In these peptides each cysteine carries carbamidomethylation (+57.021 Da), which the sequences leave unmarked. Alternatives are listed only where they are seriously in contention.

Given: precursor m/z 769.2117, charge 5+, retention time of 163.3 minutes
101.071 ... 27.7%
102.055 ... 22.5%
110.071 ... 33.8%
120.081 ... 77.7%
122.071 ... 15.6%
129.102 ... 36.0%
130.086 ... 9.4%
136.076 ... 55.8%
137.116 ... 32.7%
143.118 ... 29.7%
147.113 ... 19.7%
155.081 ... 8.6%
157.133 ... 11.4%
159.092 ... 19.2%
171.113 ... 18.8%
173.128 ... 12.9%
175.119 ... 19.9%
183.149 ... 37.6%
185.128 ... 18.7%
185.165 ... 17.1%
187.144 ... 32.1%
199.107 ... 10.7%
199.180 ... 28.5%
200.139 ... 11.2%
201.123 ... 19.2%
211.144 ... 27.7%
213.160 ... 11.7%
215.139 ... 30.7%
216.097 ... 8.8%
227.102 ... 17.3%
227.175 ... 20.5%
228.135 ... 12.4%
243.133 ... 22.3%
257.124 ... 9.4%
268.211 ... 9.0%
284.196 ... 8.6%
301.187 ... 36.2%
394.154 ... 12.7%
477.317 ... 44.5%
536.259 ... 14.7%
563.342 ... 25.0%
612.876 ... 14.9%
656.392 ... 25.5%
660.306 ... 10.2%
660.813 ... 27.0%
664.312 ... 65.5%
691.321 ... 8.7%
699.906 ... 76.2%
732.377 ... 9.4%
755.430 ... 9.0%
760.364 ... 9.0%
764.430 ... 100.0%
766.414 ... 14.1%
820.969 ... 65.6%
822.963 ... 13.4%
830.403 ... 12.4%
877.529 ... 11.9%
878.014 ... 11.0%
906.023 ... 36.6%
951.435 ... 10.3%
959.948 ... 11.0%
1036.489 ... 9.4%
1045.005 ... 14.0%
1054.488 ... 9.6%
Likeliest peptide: QQM[Oxidation]EEKAPLPKYEESNLGLLESSVGDSRLPLVLR
Assignment confidence: fairly high
Modified residues: oxidation on M3
Formula: C167H277N45O56S
Monoisotopic mass: 3840.9932 Da
Mass error: +7.5 ppm
Protein: Actin-histidine N-methyltransferase (SETD3, Q86TU7)
Organism: Homo sapiens
Observed mass: 3841.022 Da
Fragment matches:
y1: 175.119
y8^2+: 477.317
y10^2+: 563.342
y11^2+: 612.876
y12^2+: 656.392
y13^2+: 699.906
y14^2+: 764.430
y15^2+: 820.969
y17^2+: 906.023
b2: 257.124
b9^2+: 536.259
b16^2+: 959.948
b18^2+: 1045.005
y14-18^2+: 755.430
b9-17: 1054.488
b16-17^2+: 951.435
b18-17^2+: 1036.489
a1: 101.071
int. LGL: 284.196
imm(E): 102.055
imm(Y): 136.076

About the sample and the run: Sampled organism(s): Homo sapiens. The sample: material: prostate tissue (FFPE radical prostatectomy); extract: whole cell protein extract, SAX fractionated; method: Super-SILAC spike-in reference, Q Exactive. The proteins underwent trypsin digestion. Fragmented using HCD.